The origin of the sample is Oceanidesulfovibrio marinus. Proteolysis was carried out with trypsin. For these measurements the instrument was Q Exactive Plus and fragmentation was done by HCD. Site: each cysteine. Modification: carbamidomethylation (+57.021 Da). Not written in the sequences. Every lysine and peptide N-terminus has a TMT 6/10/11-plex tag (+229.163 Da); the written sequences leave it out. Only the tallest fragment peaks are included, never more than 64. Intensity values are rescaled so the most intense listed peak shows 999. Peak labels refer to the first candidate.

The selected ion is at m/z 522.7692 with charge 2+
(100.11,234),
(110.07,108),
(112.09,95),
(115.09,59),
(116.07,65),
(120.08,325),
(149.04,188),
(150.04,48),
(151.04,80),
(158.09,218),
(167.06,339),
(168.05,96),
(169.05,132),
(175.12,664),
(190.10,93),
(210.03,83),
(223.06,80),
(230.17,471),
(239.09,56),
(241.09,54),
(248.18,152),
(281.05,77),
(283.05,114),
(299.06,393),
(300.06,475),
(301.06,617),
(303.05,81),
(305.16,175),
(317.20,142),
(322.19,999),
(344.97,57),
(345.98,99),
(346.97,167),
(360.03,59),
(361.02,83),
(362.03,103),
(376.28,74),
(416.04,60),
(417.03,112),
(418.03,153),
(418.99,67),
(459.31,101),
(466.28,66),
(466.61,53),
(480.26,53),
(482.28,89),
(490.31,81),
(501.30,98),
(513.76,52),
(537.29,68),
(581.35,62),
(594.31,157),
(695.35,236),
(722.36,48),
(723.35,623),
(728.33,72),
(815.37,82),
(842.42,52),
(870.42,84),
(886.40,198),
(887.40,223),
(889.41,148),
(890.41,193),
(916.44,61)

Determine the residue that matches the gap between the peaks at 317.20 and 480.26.
The residue matching the gap of 163.06 is tyrosine (Y), residue mass 163.06.

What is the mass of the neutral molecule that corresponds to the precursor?
It is 1043.524 Da, since (m/z − 1.00728) × 2 gives that value.

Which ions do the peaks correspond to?
* 175.12 = y1
* 322.19 = y2
* 728.33 = y6
* 317.20 = b1
* 480.26 = b2
* 537.29 = b3
* 594.31 = b4
* 723.35 = b5
* 870.42 = b6
* 158.09 = y1-NH3
* 305.16 = y2-NH3
* 695.35 = a5
* 842.42 = a6
* 513.76 = precursor-H2O++
* 112.09 = R-NH3 immonium
* 120.08 = F immonium
* 230.17 = whole tag

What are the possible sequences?
SYGGEFR (98%)

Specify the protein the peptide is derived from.
histidine kinase (E8L03_19855, A0ABX6NK24), residues 535 to 541; the same sequence is also encoded elsewhere (other genes: 1).

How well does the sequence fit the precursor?
A theoretical m/z of 522.7692 puts the error at 0.0 ppm.

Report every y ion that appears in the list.
y1, y2 and y6.